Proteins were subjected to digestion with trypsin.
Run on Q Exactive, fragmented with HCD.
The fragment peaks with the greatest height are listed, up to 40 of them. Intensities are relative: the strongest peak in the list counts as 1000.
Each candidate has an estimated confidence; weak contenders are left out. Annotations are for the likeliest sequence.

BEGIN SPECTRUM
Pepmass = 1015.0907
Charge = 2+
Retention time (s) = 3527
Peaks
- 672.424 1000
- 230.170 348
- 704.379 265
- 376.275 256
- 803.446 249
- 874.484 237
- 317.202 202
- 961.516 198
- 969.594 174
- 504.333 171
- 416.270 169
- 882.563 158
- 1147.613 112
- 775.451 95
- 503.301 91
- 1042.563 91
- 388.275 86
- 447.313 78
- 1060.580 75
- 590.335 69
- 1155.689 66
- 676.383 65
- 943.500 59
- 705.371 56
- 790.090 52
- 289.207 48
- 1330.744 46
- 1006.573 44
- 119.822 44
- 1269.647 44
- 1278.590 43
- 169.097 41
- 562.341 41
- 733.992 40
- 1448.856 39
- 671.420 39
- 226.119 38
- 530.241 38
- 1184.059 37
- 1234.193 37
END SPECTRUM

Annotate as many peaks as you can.
y_1 (376.28), y_2 (447.31), y_3 (504.33), y_5 (672.42), y_7 (882.56), y_8 (969.59), y_10 (1155.69), b_1 (317.20), b_2 (416.27), b_3 (503.30), b_4 (590.34), b_5 (704.38), b_6 (803.45), b_7 (874.48), b_8 (961.52), b_9 (1060.58), b_10 (1147.61), b_8-H2O (943.50), b_9-H2O (1042.56), a_1 (289.21), a_2 (388.28), a_4 (562.34), a_5 (676.38), a_6 (775.45), prec-NH3++ (1006.57), int PA (169.10), int PAG (226.12), cleaved tag (230.17)

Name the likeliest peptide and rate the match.
[+229.1629]-SVSSNVASVSPIPAGAK[+229.1629], very high

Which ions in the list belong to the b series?
b1, b2, b3, b4, b5, b6, b7, b8, b9 and b10.